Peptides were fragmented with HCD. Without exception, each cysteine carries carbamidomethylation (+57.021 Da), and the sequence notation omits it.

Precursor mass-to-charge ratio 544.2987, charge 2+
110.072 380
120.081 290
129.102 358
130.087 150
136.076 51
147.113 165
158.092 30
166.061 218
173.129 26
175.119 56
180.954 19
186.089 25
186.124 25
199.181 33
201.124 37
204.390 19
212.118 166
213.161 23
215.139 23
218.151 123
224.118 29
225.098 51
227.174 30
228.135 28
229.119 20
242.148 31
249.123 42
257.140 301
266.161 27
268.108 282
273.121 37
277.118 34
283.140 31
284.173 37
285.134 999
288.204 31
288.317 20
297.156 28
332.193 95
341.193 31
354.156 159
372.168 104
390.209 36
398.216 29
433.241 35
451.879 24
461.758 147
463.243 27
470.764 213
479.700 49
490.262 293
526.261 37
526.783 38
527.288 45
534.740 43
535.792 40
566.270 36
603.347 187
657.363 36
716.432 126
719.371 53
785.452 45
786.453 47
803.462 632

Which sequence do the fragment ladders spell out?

The precursor has m/z 544.2987 and charge 2+, which gives a neutral mass of 1086.583 Da.

y ions, from the C-terminus, starting at water plus a proton (19.018):
y1 147.113: +128.095 = K
y2 218.151: +71.038 = A
y3 332.193: +114.042 = N
y4 433.241: +101.048 = T
y5 490.262: +57.021 = G
y6 603.347: +113.085 = L/I
y7 716.432: +113.085 = L/I
y8 803.462: +87.030 = S
Delta (MH+ - last y): 284.13 = a gap that fits F + H (order open)

b series | from N-terminus | start H+ (1.007):
b2 285.134: +284.127 = a gap that fits F + H (order open)
b3 372.168: +87.034 = S

These singly charged ions give only part of the sequence: <gap 284.127>SLLGTNAK. Read L as L or I.

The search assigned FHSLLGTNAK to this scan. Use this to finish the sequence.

The gap of 284.127 is FH, calculated 284.127.
Peptide mass: 1086.582 Da (calculated).

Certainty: confident, 99%
Assignments:
imm(H): 110.072
imm(F): 120.081
y1-H2O: 129.102
y1-NH3: 130.087
y1: 147.113
int(NA-CO): 158.092
int(NA): 186.089
int(LL-CO): 199.181
y2-NH3: 201.124
y2: 218.151
int(HS): 225.098
int(LL): 227.174
a2: 257.140
int(GTN): 273.121
b2: 285.134
y3: 332.193
b3-H2O: 354.156
b3: 372.168
y4: 433.241
y9-H2O++: 461.758
y9++: 470.764
y5: 490.262
precursor-NH3++: 535.792
y6: 603.347
y7: 716.432
y8-H2O: 785.452
y8: 803.462